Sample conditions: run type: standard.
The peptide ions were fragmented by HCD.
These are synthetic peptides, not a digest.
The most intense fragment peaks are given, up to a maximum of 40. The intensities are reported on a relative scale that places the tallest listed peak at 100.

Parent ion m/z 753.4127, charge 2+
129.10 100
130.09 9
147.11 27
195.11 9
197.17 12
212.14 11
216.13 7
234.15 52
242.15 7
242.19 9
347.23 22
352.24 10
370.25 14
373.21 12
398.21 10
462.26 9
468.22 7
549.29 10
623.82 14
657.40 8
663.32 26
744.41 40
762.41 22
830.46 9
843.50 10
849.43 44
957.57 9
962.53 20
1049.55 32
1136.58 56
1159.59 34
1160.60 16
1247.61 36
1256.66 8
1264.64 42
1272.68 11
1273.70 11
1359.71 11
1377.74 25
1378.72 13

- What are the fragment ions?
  [(147.11, "y1 +K"), (234.15, "y2 +S"), (347.23, "y3 +I"), (462.26, "y4 +D"), (549.29, "y5 +S"), (663.32, "y6 +N"), (762.41, "y7 +V"), (849.43, "y8 +S"), (962.53, "y9 +L"), (1049.55, "y10 +S"), (1136.58, "y11 +S"), (1264.64, "y12 +Q"), (1377.74, "y13 +I"), (242.19, "b2 +KI"), (370.25, "b3 +Q"), (657.40, "b6 +SSL"), (843.50, "b8 +SV"), (1159.59, "b11 +NSD"), (1272.68, "b12 +I"), (1359.71, "b13 +S"), (129.10, "y1-H2O"), (130.09, "y1-NH3"), (216.13, "y2-H2O"), (1247.61, "y12-NH3"), (623.82, "y12-H2O^2"), (352.24, "b3-H2O"), (744.41, "prec-H2O^2"), (242.15, "int. IQ")]

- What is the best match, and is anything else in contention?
  KIQSSLSVNSDISK
Confidence: 0.99
Competing matches: none found

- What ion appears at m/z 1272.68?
  m/z: 1272.68 | Ion: b12 | Description: the first 12 residues (KIQSSLSVNSDI), charge 1+